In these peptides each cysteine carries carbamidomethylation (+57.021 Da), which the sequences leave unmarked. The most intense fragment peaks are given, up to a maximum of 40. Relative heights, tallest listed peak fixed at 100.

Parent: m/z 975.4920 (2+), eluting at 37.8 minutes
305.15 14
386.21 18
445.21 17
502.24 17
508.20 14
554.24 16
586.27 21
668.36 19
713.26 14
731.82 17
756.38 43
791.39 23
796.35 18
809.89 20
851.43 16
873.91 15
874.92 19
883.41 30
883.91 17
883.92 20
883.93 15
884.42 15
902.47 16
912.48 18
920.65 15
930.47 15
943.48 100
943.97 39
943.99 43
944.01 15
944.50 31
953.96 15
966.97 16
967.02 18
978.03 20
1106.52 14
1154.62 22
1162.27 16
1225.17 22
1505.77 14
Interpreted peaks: 305.15 y3 | 386.21 y4-H2O | 445.21 b4 | 502.24 b5 | 756.38 y7 | 796.35 b7 | 809.89 y15²⁺ | 873.91 b16²⁺ | 883.41 y16²⁺ | 902.47 b17²⁺ | 1154.62 y11 | 1505.77 y14
Sequences that fit:
#1 LAM(ox)IGM(ox)FGLEVQSHVTGK: near certain, 99%
Chemical formula: C85H140N22O26S2 | Theoretical neutral mass: 1948.9751 Da | Intensity explained: 28% | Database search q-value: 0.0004

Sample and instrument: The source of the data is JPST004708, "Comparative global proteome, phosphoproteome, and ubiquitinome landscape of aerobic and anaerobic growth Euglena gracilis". Sample: Euglena gracilis. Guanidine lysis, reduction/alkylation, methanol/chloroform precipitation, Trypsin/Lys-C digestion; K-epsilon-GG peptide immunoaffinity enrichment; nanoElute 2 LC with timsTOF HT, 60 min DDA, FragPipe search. Recorded for this sample: strain: NIES-48; material: cells; treatment: aerobic; medium: nitrogen-free modified Cramer-Myers medium pH 3.5; extract: K-epsilon-GG ubiquitin remnant peptide enrichment; method: timsTOF HT, 60 min gradient, DDA. Digestion enzyme: trypsin. Fragment tolerance: 0.5 m/z.